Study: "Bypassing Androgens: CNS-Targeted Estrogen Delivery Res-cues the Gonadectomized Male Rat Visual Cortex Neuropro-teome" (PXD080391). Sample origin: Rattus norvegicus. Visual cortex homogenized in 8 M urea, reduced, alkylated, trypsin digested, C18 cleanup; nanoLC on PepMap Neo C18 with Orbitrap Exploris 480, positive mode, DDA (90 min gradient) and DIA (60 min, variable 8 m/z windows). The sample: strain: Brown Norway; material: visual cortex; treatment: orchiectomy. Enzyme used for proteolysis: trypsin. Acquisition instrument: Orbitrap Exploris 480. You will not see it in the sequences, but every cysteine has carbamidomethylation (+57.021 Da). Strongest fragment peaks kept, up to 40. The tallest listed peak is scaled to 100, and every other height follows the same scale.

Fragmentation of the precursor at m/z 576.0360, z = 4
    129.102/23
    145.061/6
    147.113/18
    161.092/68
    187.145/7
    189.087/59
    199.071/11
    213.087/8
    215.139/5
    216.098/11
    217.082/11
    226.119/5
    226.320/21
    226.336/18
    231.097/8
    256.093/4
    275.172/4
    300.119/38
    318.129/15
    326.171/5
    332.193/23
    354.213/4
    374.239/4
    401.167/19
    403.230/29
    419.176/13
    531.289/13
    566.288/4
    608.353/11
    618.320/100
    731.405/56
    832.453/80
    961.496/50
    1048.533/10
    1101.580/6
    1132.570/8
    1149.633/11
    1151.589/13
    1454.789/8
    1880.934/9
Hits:
  STSQQGEEPQKTASPHPHLNK, 90%
PTMs: none
Chemical formula: C96H153N31O35
Error: +0.2 ppm
Intensity explained: 26%
Cleavages seen: 6 of 20
From protein: Synapsin-3 (Syn3, O70441)
Species: Rattus norvegicus
Order taken from the database: S1-T2, S3-E8, P9-K11, T12-H16, P17-H18, L19-N20
Assigned peaks: 147.113 y1, 374.239 y3, 608.353 y5, 1101.580 y10, 1454.789 y13, 189.087 b2, 129.102 y1-H2O, 1880.934 y17-NH3, 161.092 a2, 354.213 PQK internal
Probable second peptide in the scan: TSETLSQAGQK [z=2] - 275.172 y2, 318.129 b3, 332.193 y3, 403.230 y4, 419.176 b4, 531.289 y5, 618.320 y6, 731.405 y7, 832.453 y8, 961.496 y9, 1048.533 y10